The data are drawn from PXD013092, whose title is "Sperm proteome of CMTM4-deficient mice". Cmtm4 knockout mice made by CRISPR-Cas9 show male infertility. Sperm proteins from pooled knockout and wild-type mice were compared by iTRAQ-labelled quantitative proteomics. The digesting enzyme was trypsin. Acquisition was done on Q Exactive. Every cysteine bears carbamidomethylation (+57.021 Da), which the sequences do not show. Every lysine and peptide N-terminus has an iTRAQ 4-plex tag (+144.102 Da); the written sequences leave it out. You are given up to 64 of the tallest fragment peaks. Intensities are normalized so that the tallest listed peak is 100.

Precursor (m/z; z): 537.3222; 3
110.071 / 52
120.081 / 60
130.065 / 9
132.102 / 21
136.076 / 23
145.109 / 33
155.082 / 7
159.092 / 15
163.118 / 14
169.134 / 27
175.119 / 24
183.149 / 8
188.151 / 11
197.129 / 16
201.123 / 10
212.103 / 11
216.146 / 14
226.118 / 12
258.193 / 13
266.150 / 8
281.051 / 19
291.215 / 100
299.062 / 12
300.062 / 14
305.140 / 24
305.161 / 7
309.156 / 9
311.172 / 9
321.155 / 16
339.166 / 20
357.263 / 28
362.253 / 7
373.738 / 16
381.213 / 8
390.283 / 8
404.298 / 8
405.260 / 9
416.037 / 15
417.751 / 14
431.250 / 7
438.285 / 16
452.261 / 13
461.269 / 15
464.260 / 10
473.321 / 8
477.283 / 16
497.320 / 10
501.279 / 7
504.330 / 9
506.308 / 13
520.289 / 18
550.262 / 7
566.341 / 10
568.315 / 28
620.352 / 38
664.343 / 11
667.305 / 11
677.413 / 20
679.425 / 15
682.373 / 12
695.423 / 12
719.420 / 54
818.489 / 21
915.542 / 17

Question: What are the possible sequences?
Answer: LVPPGSPVVNALFR
Chance of being right: 99%
Also possible: none found

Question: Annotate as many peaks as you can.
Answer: immonium F = 120.08 | whole tag = 145.11 | y1 = 175.12 | b1 = 258.19 | y2-NH3 = 305.16 | int(PPGS) = 339.17 | b2 = 357.26 | y4 = 506.31 | y5 = 620.35 | b6-H2O = 677.41 | b6 = 695.42 | y6 = 719.42 | y7 = 818.49 | y8 = 915.54

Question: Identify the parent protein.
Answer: Inositol-3-phosphate synthase 1 (Isyna1, Q9JHU9), residues 468 to 481.

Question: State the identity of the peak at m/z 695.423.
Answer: m/z 695.423 is assigned as b6, that is, the first 6 residues (LVPPGS), charge 1+.